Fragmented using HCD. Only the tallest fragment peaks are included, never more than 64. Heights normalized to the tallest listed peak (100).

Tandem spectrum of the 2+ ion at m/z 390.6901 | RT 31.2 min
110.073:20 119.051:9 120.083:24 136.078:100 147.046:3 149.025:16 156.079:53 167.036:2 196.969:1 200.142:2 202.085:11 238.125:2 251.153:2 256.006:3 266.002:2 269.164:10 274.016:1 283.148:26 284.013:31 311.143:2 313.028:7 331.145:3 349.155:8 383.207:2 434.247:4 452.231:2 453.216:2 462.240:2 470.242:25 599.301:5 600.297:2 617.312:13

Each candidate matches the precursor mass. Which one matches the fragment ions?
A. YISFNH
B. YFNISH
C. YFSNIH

C fits best.

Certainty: very high, 99%
Peak identities:
| m/z | ion |
|---|---|
| 110.073 | imm H |
| 120.083 | imm F |
| 136.078 | imm Y |
| 156.079 | y1+ |
| 202.085 | int. SN |
| 251.153 | y2-H2O+ |
| 269.164 | y2+ |
| 283.148 | a2+ |
| 311.143 | b2+ |
| 331.145 | int. FSN-H2O |
| 349.155 | int. FSN |
| 383.207 | y3+ |
| 452.231 | y4-H2O+ |
| 453.216 | y4-NH3+ |
| 462.240 | int. FSNI |
| 470.242 | y4+ |
| 599.301 | y5-H2O+ |
| 617.312 | y5+ |